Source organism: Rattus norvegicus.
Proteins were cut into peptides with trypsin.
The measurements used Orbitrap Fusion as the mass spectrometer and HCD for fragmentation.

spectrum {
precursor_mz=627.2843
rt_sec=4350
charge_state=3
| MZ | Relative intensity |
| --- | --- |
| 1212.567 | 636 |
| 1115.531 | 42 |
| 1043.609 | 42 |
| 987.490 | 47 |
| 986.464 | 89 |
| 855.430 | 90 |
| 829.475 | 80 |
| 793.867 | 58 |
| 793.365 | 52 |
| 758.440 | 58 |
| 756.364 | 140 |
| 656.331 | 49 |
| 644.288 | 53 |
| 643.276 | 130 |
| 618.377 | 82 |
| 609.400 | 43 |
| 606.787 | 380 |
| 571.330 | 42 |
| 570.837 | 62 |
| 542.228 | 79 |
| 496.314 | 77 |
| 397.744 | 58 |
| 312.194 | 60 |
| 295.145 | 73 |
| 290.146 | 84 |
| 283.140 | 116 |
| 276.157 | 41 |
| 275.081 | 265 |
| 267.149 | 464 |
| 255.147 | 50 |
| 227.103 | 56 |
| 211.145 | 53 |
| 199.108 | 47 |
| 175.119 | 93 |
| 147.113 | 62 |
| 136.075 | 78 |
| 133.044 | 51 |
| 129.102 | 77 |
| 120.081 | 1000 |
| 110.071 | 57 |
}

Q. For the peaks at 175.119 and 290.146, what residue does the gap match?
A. With a residue mass of 115.027, aspartate (D) matches the gap of 115.027.

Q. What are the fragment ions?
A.
175.119: y1+ +R
290.146: y2+ +D
542.228: y4+ +HD
643.276: y5+ +T
756.364: y6+ +L
855.430: y7+ +V
986.464: y8+ +M
1115.531: y9+ +E
1212.567: y10+ +P
606.787: y10++
656.331: y11++ +V
793.365: y14++ +GGC(+57.02)
295.145: b2+ +FF
267.149: a2+
199.108: PE-CO internal
227.103: PE internal
275.081: GGC(+57.02) internal
110.071: H immonium
120.081: F immonium
133.044: C(cam) immonium
793.867: y14++ iso1

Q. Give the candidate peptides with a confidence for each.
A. FFGGC(+57.02)VPEMVLTHDDR
Confidence: almost certain, 99%

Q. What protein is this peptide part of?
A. Methionine--tRNA ligase, cytoplasmic (Mars1, D3Z941), residues 666 to 681.

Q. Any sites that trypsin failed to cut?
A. The peptide contains none.

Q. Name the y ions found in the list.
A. y1, y2, y4, y5, y6, y7, y8, y9, y10, y11 and y14.

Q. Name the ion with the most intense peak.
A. The peak at m/z 120.081 belongs to F immonium, i.e. the immonium ion of phenylalanine.